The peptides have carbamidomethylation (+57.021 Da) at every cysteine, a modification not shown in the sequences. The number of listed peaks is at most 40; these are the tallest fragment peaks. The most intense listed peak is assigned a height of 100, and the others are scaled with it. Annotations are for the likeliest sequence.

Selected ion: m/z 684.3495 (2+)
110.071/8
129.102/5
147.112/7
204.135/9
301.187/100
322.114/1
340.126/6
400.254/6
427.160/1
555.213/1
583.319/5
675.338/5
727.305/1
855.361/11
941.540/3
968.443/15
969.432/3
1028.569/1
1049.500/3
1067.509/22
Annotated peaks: y1+ (147.112); y2+ (204.135); y3+ (301.187); y4+ (400.254); y10+ (941.540); y11+ (1028.569); y12++ (583.319); b3+ (340.126); b4+ (427.160); b6+ (555.213); b8+ (727.305); b9+ (855.361); b10+ (968.443); b11+ (1067.509); y1-H2O+ (129.102); b3-H2O+ (322.114); b11-H2O+ (1049.500); precursor-H2O++ (675.338); imm H (110.071)
Proposed peptide: SDHSGATAQIVPGK, probability 0.99
Modifications: none
Chemical formula: C57H94N18O21
Calculated monoisotopic mass: 1366.6841 Da
Precursor error: +0.3 ppm
Explained intensity: 99%
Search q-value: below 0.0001
Measured neutral mass: 1366.684 Da
Order taken from the database: S1-D2, G5-A6, T7-A8

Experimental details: The sample under study is from Pseudomonas putida KT2440. Protein digestion was performed with trypsin. The measurements were made on LTQ Orbitrap XL.